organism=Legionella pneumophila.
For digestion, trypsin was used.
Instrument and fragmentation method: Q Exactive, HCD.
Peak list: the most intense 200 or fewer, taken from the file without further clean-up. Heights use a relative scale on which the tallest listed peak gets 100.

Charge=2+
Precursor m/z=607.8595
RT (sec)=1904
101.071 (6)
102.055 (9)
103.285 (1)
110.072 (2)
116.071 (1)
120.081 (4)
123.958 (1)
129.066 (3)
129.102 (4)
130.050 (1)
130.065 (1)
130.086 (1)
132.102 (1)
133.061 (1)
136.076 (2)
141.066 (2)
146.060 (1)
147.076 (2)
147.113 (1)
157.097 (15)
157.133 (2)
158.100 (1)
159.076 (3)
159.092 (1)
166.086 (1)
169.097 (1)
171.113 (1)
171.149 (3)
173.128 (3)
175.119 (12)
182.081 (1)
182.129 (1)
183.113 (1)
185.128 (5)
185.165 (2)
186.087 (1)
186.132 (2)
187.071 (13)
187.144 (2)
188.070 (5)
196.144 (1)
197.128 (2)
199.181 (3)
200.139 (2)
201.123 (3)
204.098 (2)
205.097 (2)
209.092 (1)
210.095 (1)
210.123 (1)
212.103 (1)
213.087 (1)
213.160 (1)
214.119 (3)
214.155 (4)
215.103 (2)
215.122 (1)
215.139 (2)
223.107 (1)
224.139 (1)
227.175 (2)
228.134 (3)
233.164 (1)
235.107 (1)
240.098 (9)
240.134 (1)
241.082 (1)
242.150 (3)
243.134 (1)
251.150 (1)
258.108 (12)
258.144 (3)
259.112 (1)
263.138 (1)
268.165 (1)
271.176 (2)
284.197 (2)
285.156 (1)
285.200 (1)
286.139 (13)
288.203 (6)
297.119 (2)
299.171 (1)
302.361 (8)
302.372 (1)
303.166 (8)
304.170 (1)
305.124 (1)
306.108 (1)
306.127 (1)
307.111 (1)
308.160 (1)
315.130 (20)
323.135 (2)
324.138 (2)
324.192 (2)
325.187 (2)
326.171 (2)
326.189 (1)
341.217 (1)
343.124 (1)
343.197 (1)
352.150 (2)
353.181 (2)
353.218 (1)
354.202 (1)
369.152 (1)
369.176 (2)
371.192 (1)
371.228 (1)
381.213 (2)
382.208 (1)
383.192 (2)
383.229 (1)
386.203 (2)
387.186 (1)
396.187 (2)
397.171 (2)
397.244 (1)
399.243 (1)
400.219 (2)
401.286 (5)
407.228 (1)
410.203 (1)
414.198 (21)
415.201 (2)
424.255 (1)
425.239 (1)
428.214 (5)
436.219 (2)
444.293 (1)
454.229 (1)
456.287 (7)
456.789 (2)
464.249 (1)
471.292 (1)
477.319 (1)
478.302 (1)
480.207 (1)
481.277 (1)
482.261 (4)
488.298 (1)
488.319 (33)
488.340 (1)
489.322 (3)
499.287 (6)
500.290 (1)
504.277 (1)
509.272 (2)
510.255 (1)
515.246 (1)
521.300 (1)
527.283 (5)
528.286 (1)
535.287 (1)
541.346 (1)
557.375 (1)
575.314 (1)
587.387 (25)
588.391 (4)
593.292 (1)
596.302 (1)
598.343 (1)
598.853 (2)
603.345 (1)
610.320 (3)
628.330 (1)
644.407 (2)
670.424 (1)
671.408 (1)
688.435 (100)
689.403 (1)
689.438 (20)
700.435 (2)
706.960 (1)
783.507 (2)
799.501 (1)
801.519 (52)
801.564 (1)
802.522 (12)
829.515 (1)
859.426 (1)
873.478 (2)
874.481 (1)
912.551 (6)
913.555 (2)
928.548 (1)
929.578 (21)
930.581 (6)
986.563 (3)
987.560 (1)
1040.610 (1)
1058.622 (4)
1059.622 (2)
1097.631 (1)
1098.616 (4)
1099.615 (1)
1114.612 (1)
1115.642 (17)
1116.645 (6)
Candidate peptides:
1. VGEQITVSILR [weak]
2. VGEQITVSIIR [weak]
The sequence fits with Ile and with Leu.
Measured neutral mass: 1213.704 Da
Identified fragments for the leading candidate: 101.071 = imm(Q), 102.055 = imm(E), 129.102 = a2+, 157.097 = b2+, 158.100 = b2+ M+1, 159.076 = int. GE-CO, 173.128 = int. TV-CO, 175.119 = y1+, 183.113 = int. TV-H2O, 187.071 = int. GE, 187.144 = int. IT-CO, 197.128 = int. IT-H2O, 199.181 = int. IL-CO, 201.123 = int. TV, 214.155 = int. QI-CO, 215.139 = int. IT, 227.175 = int. IL, 240.098 = int. EQ-H2O, 242.150 = int. QI, 258.108 = int. EQ, 258.144 = a3+, 259.112 = int. EQ M+1, 271.176 = y2-NH3+, 286.139 = b3+, 288.203 = y2+, 297.119 = int. GEQ-H2O, 315.130 = int. GEQ, 325.187 = int. QIT-H2O, 326.189 = int. QIT-H2O M+1, 343.197 = int. QIT, 353.181 = int. EQI-H2O, 371.192 = int. EQI, 386.203 = a4+, 396.187 = b4-H2O+, 397.171 = b4-NH3+, 401.286 = y3+, 414.198 = b4+, 415.201 = b4+ M+1, 428.214 = int. GEQI, 456.287 = y8-H2O++, 456.789 = y8-H2O++ M+1, 471.292 = y4-NH3+, 488.319 = y4+, 489.322 = y4+ M+1, 499.287 = a5+, 500.290 = a5+ M+1, 509.272 = b5-H2O+, 510.255 = b5-NH3+, 521.300 = y9-NH3++, 527.283 = b5+, 528.286 = b5+ M+1, 587.387 = y5+, 588.391 = y5+ M+1, 598.853 = parent-H2O++, 610.320 = b6-H2O+, 628.330 = b6+, 670.424 = y6-H2O+, 671.408 = y6-NH3+, 688.435 = y6+, 689.438 = y6+ M+1, 783.507 = y7-H2O+, 801.519 = y7+, 802.522 = y7+ M+1, 912.551 = y8-NH3+, 913.555 = y8-NH3+ M+1, 929.578 = y8+, 930.581 = y8+ M+1, 1058.622 = y9+, 1059.622 = y9+ M+1, 1097.631 = y10-H2O+, 1098.616 = y10-NH3+, 1099.615 = y10-NH3+ M+1, 1115.642 = y10+, 1116.645 = y10+ M+1